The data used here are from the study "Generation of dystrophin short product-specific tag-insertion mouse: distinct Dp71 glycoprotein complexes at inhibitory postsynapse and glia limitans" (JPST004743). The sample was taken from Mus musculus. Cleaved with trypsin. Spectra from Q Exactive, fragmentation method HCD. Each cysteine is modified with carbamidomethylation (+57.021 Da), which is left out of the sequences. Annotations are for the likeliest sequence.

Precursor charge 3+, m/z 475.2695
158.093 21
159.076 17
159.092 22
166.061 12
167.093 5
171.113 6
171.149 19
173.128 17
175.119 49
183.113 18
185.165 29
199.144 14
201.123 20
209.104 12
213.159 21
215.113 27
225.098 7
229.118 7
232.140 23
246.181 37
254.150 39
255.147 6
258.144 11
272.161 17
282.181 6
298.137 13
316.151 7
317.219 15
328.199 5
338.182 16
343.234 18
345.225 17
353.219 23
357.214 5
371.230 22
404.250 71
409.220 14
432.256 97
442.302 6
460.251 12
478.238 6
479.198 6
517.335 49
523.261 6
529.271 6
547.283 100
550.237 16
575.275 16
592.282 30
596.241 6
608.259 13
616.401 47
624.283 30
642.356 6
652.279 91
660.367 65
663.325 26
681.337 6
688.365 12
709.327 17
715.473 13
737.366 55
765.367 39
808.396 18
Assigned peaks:
- y2 +VK, 246.18
- y3 +A, 317.22
- y4 +S, 404.25
- y5 +L, 517.34
- y6 +V, 616.40
- y7 +V, 715.47
- b2 +LS, 201.12
- b3 +H, 338.18
- b4 +A, 409.22
- b5 +N, 523.26
- b7 +S[Formyl]A, 709.33
- b8 +V, 808.40
- b2-H2O, 183.11
- a2, 173.13
- int(LSA-H2O), 254.15
- int(SAV), 258.14
- int(LSA), 272.16
- int(VLSA), 371.23
First choice: LSHANS[Formyl]AVVLSAVK (toss-up, 40%)
Observed mass: 1422.787 Da